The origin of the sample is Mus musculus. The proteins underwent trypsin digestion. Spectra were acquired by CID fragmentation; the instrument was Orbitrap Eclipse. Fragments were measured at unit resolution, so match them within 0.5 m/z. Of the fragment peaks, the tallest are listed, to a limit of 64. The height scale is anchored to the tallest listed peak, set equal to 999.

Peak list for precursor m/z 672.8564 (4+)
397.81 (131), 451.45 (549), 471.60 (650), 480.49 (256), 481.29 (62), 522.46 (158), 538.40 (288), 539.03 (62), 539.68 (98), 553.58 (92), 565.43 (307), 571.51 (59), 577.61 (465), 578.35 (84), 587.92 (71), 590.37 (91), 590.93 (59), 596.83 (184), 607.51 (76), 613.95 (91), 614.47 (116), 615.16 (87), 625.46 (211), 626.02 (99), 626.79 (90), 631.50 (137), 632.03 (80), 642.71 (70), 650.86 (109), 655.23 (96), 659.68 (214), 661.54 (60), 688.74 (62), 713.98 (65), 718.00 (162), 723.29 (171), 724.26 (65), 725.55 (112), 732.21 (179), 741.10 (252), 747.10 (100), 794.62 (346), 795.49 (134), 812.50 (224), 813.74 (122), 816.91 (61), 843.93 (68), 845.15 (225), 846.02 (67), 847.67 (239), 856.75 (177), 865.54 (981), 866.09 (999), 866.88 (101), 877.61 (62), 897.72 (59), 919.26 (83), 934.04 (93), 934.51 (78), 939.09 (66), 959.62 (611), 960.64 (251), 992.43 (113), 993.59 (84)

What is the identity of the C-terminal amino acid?
K, that is, lysine.

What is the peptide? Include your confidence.
1. [TMTpro]-YAGESFPGIYDALFDISSK[TMTpro], probability 99%

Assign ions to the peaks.
451.45 [y1], 538.40 [y2], 607.51 [y3-H2O], 613.95 [b9^2+], 625.46 [y3], 725.55 [b4], 732.21 [y10^2+], 812.50 [b5], 845.15 [b13^2+], 865.54 [y13^2+], 939.09 [y14^2+], 959.62 [b6], 960.64 [b6 iso1]

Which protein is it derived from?
Glutamate carboxypeptidase 2 (Folh1, O35409), residues 702 to 720.

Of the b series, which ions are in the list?
b4, b5, b6, b9 and b13.

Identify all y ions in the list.
y1, y2, y3, y10, y13 and y14.

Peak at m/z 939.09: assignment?
That's y14^2+ at m/z 939.09, in other words the last 14 residues (FPGIYDALFDISSK), charge 2+.